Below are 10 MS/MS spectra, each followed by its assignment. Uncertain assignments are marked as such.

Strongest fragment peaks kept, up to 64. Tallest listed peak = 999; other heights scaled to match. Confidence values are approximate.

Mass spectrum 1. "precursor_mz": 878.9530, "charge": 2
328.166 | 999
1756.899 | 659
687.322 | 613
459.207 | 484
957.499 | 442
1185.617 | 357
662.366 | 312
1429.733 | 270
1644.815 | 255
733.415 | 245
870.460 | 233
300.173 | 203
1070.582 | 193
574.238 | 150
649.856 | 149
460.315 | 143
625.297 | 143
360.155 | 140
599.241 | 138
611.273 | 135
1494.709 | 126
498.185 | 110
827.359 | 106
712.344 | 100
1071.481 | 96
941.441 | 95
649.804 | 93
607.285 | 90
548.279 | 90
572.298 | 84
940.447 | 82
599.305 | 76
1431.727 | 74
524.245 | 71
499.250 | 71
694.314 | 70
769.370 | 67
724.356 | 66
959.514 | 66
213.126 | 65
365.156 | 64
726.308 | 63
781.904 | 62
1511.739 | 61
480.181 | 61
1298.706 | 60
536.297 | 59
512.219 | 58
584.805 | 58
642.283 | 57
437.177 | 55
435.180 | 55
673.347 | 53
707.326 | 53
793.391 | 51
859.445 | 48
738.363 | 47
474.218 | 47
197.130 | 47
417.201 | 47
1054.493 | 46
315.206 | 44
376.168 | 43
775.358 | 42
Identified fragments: y4 460.32 | y6 662.37 | y7 733.42 | y8 870.46 | y9 957.50 | y10 1070.58 | y11 1185.62 | y12 1298.71 | y12++ 649.86 | y13 1429.73 | b2 197.13 | b3 328.17 | b4 459.21 | b5 572.30 | b6 687.32 | b10++ 548.28 | b14 1511.74 | y11-NH3++ 584.81 | a3 300.17 | precursor 1756.90 | int(SDTL) 417.20
Putative IDs:
- (+26.02)-LGMMIDLSHASDTLVK (0.90)
Calculated mass: 1755.8899 Da
Precursor mass error: +0.9 ppm
Protein's organism: Mus musculus

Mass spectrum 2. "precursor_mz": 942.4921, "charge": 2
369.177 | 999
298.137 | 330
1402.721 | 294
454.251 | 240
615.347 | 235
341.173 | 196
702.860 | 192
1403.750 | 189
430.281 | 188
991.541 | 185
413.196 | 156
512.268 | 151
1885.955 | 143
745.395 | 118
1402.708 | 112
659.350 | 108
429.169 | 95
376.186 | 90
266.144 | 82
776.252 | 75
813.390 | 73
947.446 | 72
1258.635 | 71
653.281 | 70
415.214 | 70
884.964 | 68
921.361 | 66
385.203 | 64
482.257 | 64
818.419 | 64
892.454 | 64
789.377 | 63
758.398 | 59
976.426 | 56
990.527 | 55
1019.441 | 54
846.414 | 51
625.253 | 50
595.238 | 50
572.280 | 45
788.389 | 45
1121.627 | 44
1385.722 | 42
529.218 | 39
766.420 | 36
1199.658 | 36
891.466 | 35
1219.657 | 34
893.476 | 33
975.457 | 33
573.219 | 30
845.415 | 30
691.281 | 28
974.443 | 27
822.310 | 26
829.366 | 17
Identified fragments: y6 615.35 | y8 891.47 | y9 990.53 | y13 1402.72 | y14++ 758.40 | b3 298.14 | b4 369.18 | b5 482.26 | y13-NH3 1385.72 | int(EVF) 376.19 | int(PSVEV) 512.27
Putative IDs:
- (+26.02)-VGDAIPSVEVFEGEPGKK (0.40)

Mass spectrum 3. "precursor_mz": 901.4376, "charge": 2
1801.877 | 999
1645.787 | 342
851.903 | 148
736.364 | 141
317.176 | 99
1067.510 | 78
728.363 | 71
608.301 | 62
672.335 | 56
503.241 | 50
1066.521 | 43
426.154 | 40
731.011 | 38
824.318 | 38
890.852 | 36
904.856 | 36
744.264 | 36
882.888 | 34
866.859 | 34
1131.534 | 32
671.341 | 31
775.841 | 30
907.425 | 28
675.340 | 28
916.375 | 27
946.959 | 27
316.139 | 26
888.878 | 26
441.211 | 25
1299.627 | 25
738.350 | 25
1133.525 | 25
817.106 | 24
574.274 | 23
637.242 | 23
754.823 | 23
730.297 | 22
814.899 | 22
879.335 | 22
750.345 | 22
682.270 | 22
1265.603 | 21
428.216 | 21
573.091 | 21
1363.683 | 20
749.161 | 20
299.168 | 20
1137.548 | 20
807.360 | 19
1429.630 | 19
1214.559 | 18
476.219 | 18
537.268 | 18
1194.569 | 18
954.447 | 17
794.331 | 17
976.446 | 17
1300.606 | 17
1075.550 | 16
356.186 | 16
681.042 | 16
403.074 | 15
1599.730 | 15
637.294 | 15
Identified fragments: y5 503.24 | y6 574.27 | y7 671.34 | y8 728.36 | y12 1066.52 | y13 1137.55 | y14 1194.57 | y15 1265.60 | y19 1645.79 | y20++ 851.90 | b6 537.27 | b7 608.30 | b9 736.36 | b14 1131.53 | b16 1299.63 | y3-H2O 299.17 | y4-H2O 428.22
Putative IDs:
- VGPP(+15.99)GP(+15.99)AGAP(+15.99)GPAGPAGEP(+15.99)GK (0.35)
- VGP(+15.99)P(+15.99)GPAGAP(+15.99)GPAGPAGEP(+15.99)GK (0.30)
Too few site-determining ions to place the modification firmly.

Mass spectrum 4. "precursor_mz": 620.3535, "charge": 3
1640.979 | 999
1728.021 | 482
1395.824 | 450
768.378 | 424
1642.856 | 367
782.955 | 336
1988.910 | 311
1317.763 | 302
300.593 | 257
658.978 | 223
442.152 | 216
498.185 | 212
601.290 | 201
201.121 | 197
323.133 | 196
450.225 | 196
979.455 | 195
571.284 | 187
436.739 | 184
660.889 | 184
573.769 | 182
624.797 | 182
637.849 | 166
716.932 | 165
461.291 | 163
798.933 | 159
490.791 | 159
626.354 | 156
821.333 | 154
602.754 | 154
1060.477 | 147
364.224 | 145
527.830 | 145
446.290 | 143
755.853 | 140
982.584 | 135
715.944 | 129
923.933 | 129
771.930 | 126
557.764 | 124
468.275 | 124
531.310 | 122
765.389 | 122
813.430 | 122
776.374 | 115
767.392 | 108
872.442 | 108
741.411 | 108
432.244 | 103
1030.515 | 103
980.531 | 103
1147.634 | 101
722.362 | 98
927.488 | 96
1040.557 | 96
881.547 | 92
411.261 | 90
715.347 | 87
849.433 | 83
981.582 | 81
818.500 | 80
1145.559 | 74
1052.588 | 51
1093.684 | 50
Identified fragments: nothing assigned
Putative IDs: unassigned

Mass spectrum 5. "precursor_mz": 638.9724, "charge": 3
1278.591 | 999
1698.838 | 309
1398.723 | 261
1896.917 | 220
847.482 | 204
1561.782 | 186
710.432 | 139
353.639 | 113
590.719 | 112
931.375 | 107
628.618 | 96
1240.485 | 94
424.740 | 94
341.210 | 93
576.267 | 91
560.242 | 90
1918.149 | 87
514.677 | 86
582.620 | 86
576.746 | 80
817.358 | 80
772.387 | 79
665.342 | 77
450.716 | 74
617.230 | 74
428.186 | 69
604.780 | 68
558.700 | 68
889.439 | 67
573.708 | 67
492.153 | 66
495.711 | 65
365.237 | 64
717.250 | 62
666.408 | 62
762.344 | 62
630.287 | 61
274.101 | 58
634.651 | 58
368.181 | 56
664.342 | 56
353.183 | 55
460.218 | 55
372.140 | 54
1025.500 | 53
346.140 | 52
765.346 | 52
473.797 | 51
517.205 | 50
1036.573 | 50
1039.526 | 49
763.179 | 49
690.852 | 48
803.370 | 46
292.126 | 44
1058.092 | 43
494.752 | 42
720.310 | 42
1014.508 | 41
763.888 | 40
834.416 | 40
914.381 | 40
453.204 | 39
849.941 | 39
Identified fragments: y6 710.43 | y7 847.48 | y11++ 664.34 | y12 1398.72 | y13 1561.78 | y14 1698.84 | y14++ 849.94 | b4 517.21 | b8 931.38 | y12-H2O++ 690.85 | y13-H2O++ 772.39
Putative IDs:
- TDHYALDDHHALHLTR (0.80)

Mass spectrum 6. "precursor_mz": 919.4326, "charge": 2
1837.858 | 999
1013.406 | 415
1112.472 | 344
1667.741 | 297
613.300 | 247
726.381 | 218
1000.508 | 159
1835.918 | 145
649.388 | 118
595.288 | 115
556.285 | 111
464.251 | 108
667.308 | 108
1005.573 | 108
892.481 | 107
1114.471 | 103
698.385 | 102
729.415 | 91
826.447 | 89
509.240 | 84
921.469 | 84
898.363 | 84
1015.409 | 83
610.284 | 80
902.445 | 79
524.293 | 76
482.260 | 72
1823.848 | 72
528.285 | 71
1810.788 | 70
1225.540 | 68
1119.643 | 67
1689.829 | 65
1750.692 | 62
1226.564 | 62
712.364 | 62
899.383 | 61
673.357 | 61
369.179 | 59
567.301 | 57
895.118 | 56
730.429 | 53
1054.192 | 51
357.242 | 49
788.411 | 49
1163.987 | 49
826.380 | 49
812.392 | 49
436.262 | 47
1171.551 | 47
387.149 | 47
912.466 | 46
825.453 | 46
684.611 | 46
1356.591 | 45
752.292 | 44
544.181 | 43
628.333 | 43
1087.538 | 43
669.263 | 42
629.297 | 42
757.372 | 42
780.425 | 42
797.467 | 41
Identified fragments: y5 509.24 | y6 610.28 | y7 667.31 | y9 898.36 | y10 1013.41 | y11 1112.47 | y12 1225.54 | y13 1356.59 | y16 1667.74 | b5 482.26 | b6 613.30 | b7 726.38 | b8 825.45 | b11 1171.55 | b5-H2O 464.25 | b6-H2O 595.29 | a7 698.39 | int(GPVD) 369.18
Putative IDs:
- LGPVDMLVN(+0.98)C(+57.02)AGTSMSGK (0.99)
Calculated mass: 1836.8420 Da
Precursor mass error: +4.7 ppm
Protein's organism: Mus musculus

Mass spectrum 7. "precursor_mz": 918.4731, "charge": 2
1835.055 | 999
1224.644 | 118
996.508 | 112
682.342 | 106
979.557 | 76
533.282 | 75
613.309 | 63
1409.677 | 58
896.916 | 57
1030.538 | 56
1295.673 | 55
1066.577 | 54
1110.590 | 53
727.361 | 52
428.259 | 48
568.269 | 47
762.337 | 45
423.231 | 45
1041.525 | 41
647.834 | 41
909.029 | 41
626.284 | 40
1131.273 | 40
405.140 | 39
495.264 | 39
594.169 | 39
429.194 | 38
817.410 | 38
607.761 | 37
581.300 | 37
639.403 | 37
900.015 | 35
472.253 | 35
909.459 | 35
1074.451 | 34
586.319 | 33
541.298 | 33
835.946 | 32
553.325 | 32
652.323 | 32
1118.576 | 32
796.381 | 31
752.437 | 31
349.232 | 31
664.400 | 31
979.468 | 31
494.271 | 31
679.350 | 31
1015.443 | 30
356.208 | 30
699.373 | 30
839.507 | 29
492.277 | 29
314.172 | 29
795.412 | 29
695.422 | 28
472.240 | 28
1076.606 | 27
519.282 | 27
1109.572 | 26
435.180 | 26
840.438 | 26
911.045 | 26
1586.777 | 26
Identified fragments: y3 423.23 | y5 581.30 | y6 682.34 | y7 795.41 | y8 909.46 | y9 996.51 | y10 1109.57 | y12 1295.67 | y13 1409.68 | b3 314.17 | b5 541.30 | b7 727.36 | b8 840.44 | b10 1041.53 | y9-NH3 979.47 | y15-H2O++ 817.41 | a7 699.37
Putative IDs:
- IAELNAN(+0.98)LSNLTSAFEK (0.45)
- IAELN(+0.98)ANLSNLTSAFEK (0.45)
Too few site-determining ions to place the modification firmly.
Protein's organism: Mus musculus

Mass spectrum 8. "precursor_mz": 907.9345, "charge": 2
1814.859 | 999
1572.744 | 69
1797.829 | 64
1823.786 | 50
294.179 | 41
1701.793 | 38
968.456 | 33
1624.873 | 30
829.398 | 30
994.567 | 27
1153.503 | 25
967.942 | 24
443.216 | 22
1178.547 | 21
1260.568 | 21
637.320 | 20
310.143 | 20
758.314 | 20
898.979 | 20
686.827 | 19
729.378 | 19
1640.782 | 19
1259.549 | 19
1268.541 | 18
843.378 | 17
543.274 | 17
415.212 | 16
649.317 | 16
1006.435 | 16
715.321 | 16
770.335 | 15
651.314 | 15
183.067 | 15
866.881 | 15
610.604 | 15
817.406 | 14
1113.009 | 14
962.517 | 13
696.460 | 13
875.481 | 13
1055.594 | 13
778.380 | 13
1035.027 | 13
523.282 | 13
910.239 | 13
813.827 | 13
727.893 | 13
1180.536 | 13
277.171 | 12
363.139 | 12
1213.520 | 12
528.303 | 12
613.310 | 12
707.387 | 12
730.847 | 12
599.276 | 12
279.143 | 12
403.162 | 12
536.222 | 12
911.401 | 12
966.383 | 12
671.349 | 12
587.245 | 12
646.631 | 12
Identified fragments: nothing assigned
Putative IDs: unidentified

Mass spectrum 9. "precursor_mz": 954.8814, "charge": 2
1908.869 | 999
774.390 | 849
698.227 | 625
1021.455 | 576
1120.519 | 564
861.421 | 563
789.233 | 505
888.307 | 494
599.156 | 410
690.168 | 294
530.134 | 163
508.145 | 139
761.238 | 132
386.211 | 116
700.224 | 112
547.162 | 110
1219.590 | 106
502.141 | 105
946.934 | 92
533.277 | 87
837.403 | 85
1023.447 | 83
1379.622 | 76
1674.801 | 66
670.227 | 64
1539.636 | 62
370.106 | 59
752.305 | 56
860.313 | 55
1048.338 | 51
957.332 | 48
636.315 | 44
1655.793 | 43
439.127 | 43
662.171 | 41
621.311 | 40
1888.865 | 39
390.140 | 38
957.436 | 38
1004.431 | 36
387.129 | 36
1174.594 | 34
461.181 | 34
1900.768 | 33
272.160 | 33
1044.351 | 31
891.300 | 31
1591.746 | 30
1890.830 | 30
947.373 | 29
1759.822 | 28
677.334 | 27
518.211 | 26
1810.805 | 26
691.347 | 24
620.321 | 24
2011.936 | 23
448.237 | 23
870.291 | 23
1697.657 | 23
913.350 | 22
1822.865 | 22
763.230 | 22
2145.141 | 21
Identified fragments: y3 386.21 | y4 533.28 | y5 620.32 | y6 677.33 | y7 774.39 | y8 861.42 | y9 1021.46 | y10 1120.52 | y11 1219.59 | y12 1379.62 | y13 1539.64 | b3 370.11 | b4 530.13 | b5 690.17 | b6 789.23 | b7 888.31 | b8 1048.34 | y9-NH3 1004.43 | b7-H2O 870.29 | a4 502.14 | a5 662.17 | a6 761.24 | a7 860.31 | int(PEC(+57.02)C(+57.02)) 547.16
Putative IDs:
- C(+39.99)PEC(+57.02)C(+57.02)VVC(+57.02)SPGSFNPR (0.70)

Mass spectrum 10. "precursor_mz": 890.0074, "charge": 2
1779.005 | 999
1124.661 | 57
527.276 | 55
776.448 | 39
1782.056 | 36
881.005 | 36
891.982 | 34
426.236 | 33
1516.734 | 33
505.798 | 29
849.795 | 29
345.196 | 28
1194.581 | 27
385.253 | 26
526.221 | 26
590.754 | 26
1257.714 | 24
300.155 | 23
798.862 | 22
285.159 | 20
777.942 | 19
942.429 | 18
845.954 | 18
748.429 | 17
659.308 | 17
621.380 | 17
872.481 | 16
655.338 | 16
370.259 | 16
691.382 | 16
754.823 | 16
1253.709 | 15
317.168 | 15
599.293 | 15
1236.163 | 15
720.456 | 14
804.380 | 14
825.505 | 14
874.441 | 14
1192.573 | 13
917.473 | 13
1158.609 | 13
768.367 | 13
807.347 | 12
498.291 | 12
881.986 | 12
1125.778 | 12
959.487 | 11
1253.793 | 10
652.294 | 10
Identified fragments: y3 385.25 | y5 621.38 | y6 720.46 | y10 1124.66 | y12++ 691.38 | y14++ 776.45 | b3 285.16 | b5 527.28 | b6 655.34 | b11 1158.61 | b12 1257.71 | y9-NH3++ 505.80 | precursor-H2O++ 881.01
Putative IDs:
- VQGLEQPHGLVVHPLR (0.99)
Calculated mass: 1777.9951 Da
Precursor mass error: +2.9 ppm
Protein's organism: Mus musculus

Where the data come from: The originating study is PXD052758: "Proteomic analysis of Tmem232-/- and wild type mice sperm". Sample organism: Mus musculus. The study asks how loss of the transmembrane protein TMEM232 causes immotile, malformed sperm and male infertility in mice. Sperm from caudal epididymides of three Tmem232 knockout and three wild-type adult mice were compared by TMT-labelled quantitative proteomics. Cleaved with trypsin. The spectra were recorded on timsTOF Pro. Multiply charged fragments may be listed at their singly charged m/z, since the data were charge-deconvoluted.